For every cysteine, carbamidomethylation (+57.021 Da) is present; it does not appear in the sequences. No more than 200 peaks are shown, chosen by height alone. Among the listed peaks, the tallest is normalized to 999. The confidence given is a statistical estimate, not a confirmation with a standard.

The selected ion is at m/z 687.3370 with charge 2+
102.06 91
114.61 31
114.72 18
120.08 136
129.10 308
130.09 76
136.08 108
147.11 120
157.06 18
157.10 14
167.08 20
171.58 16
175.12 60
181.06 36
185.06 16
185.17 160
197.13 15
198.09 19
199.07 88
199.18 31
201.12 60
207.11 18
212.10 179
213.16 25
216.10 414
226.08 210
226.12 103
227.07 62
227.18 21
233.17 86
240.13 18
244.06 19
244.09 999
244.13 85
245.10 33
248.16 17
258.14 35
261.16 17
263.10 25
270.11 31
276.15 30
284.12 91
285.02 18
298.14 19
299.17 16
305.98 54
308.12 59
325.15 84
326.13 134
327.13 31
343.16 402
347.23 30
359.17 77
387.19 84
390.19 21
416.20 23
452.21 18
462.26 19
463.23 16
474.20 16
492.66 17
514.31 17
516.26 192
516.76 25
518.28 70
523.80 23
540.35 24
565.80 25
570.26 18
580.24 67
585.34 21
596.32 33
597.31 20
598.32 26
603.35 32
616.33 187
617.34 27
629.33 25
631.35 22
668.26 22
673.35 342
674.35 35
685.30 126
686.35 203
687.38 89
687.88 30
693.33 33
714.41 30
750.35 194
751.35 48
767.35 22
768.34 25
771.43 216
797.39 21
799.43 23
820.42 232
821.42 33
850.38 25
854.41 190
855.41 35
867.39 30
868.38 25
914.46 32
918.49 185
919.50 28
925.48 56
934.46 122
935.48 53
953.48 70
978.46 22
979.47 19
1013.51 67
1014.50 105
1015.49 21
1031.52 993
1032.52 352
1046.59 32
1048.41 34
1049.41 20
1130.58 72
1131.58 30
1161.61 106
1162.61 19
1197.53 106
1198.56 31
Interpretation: NEVPNFGPGDTVK
Match confidence: high
Modifications: none
Elemental formula: C60H92N16O21
Theoretical neutral mass: 1372.6623 Da
Precursor mass error: -2.1 ppm
Intensity explained: 61%
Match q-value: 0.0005
Protein's organism: Clostridioides difficile
Neutral mass: 1372.659 Da
Ions assigned: 244.09 = b2, 1031.52 = y10, 216.10 = a2, 343.16 = b3, 1032.52 = y10 isotope, 673.35 = y7, 129.10 = y1-H2O, 820.42 = y8, 226.08 = b2-H2O, 516.26 = y10 2+, 616.33 = y6, 212.10 = internal PN, 120.08 = F immonium, 326.13 = b3-NH3, 934.46 = y9, 147.11 = y1, 1014.50 = y10-NH3, 102.06 = E immonium, 325.15 = b3-H2O, 359.17 = internal PNF, 130.09 = y1-NH3, 1130.58 = y11, 1013.51 = y10-H2O, 227.07 = b2-NH3, 201.12 = internal TV, 935.48 = y9 isotope, 245.10 = b2 isotope, 821.42 = y8 isotope, 327.13 = internal GPGD, 270.11 = internal PGD, 347.23 = y3, 1131.58 = y11 isotope, 617.34 = y6 isotope, 598.32 = y6-H2O, 565.80 = y11 2+, 516.76 = y10 2+ isotope, 416.20 = internal PNFG, 1015.49 = y10-NH3 isotope, 197.13 = internal VP
Apparently also in the isolation window: IVDKFGPVIEEK, 2+, precursor 687.39. Ions: 213.16 = b2, 276.15 = y2, 518.28 = y4, 603.35 = b5, 714.41 = y6, 771.43 = y7, 918.49 = y8, 1046.59 = y9, 1161.61 = y10

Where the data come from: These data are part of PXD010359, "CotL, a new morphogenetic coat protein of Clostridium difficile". The sample is from Clostridioides difficile 630. Experimental condition: strain: 630; material: spores; extract: total spore proteins, urea 8 M. Protease for the digest: trypsin. Fragment spectra were generated by HCD and measured on Q Exactive HF.